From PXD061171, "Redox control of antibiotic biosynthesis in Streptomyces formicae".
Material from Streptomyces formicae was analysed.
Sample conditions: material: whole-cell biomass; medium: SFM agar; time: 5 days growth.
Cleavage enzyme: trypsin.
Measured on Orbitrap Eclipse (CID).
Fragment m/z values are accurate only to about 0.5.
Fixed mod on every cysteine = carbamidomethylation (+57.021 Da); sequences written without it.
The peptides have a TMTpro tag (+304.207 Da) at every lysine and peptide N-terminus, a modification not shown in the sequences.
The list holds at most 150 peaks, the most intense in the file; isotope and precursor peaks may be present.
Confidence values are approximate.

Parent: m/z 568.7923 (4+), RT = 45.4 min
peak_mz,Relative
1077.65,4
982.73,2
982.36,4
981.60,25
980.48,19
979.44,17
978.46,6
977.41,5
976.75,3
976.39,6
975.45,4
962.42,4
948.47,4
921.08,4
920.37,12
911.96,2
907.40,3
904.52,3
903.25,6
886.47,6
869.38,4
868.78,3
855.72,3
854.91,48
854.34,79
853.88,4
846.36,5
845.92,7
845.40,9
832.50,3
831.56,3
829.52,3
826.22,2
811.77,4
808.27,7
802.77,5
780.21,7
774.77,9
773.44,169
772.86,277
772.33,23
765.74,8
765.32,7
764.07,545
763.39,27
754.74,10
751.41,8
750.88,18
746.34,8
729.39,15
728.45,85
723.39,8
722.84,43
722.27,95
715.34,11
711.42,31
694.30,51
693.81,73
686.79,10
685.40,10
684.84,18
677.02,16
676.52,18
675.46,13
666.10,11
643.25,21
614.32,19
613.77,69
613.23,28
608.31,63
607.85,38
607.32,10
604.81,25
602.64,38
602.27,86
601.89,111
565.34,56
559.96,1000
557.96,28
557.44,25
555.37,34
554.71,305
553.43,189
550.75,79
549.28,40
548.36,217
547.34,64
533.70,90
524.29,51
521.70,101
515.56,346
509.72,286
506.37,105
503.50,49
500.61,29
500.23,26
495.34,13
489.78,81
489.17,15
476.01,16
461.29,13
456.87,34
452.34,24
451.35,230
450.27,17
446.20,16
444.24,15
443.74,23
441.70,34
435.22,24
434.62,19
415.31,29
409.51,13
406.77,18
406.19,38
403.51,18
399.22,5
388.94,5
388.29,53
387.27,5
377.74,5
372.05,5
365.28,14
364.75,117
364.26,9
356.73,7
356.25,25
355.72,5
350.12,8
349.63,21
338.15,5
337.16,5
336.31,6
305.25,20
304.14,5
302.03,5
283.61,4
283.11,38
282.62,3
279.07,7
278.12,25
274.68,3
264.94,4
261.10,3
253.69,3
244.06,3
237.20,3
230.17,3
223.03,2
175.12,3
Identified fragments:
* 451.35 = y1
* 565.34 = y2
* 728.45 = y3
* 364.75 = y3++
* 521.70 = b6++
* 613.77 = b8++
* 693.81 = b9++
* 772.86 = b11++
* 547.34 = y2-H2O
* 548.36 = y2-NH3
* 711.42 = y3-NH3
* 764.07 = b11-H2O++
* 722.27 = b10++ or y10-H2O++
* 452.34 = y1 isotope
* 549.28 = y2-NH3 isotope
* 729.39 = y3 isotope
ID: QQHIACPSCGTYNK
Confidence: 99%
Lower-ranked matches: none
Formula: C84[13C]14H156N24[15N]4O29S2
Monoisotopic mass: 2271.1386 Da
Explained intensity: 30%
Backbone bonds with an ion: 6 of 13
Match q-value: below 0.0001
Measured neutral mass: 2271.140 Da